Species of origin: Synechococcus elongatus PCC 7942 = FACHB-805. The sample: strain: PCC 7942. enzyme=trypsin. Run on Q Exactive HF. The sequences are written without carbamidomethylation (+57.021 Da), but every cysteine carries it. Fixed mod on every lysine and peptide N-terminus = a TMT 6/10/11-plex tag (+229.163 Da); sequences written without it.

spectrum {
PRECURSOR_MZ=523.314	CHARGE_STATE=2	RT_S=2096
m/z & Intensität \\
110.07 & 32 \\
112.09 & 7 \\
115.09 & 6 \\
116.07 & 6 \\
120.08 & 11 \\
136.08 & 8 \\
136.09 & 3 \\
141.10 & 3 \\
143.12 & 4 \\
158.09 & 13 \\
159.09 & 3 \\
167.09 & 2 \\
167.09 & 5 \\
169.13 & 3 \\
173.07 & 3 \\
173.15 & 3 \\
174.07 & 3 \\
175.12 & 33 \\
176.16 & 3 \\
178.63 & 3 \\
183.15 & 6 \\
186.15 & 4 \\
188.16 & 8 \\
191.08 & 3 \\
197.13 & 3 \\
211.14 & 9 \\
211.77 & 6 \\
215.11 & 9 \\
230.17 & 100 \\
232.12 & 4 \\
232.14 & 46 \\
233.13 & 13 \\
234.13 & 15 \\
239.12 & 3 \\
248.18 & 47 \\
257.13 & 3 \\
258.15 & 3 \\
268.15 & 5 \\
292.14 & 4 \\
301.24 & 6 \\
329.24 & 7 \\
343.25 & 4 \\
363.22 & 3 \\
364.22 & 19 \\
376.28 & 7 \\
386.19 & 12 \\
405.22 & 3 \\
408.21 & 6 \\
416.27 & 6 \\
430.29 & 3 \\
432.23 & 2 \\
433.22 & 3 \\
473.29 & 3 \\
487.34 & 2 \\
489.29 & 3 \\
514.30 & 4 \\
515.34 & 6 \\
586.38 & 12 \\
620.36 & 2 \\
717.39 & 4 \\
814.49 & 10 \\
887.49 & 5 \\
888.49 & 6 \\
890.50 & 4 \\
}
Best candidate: VSVAIDGR (confidence 0.99)
Monoisotopic mass: 1044.6130 Da; Intensity explained: 45%; Cleavages seen: 6 of 7; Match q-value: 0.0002; Organism: Synechococcus elongatus
Interpreted peaks: [(112.09, "Imm-R-NH3"), (158.09, "y(1)-NH3"), (175.12, "y(1)"), (215.11, "y(2)-NH3"), (230.17, "intact tag"), (232.14, "y(2)"), (258.15, "int(SVA)"), (301.24, "a(1)"), (329.24, "b(1)"), (416.27, "b(2)"), (487.34, "a(3)"), (515.34, "b(3)"), (586.38, "b(4)"), (717.39, "y(7)"), (814.49, "b(6)")]